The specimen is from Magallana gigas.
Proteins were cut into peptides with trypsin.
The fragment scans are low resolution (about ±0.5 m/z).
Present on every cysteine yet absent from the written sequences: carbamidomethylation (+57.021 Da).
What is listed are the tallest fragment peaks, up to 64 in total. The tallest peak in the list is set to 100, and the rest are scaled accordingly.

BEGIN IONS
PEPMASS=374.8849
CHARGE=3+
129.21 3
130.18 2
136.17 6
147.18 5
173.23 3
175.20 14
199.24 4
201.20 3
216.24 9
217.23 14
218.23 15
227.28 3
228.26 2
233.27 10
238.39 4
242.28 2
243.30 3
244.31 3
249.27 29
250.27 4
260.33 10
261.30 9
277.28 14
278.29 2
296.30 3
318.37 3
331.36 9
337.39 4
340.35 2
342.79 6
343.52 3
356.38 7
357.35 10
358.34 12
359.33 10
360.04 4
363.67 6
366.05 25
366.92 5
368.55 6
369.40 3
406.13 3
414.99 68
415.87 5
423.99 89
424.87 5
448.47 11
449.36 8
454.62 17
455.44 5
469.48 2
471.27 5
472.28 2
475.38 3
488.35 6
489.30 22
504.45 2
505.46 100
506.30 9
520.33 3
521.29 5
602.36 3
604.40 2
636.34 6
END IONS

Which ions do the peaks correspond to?
505.46 → y8^2
423.99 → y7^2
414.99 → y7-H2O^2
249.27 → a2
277.28 → b2
260.33 → b4^2
136.17 → Imm-Y
147.18 → y1
406.13 → b3
475.38 → y4
604.40 → y5

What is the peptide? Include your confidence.
LYELESLKK (secure, 99%)

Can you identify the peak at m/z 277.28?
The peak at m/z 277.28 belongs to b2, i.e. the first 2 residues (LY), charge 1+.

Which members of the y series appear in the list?
y1, y4, y5, y7 and y8.